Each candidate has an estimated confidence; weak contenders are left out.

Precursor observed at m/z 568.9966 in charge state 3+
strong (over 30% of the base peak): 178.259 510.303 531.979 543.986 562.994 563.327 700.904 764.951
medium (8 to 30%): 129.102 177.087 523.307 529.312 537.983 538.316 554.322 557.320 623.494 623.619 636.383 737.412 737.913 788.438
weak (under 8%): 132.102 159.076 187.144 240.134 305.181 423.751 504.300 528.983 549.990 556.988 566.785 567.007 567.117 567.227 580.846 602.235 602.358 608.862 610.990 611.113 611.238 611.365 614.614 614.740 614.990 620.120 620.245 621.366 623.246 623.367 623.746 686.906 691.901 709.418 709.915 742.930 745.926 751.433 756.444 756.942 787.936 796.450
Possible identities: {"LTGYRVRVTPKEKTG": "fairly high, 90%"}
Calculated mass: 1703.9683 Da | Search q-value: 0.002 | Taxon: Homo sapiens
Peak assignments: {"y2-H2O": 159.076, "y2": 177.087, "a2": 187.144, "y3": 305.181, "b7++": 423.751, "precursor-H2O+++": 562.994, "precursor-NH3+++": 563.327, "b11++": 636.383, "b12-H2O++": 691.901, "b12++": 700.904, "y13-NH3++": 737.412, "y13-NH3++ iso1": 737.913, "y13++": 745.926, "b13-NH3++": 756.444, "b13-NH3++ iso1": 756.942, "b13++": 764.951, "y14-NH3++": 787.936, "y14-NH3++ iso1": 788.438, "y14++": 796.450}

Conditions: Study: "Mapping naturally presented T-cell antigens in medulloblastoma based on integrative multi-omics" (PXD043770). The sample material stems from Homo sapiens. Recorded for this sample: material: brain tumor tissue; clinical group: medulloblastoma; extract: HLA class II immunoprecipitation (Tü39 and L243). No protease step here; the peptides were measured undigested. The instrument in this experiment was Orbitrap Fusion Lumos; ions were fragmented by HCD.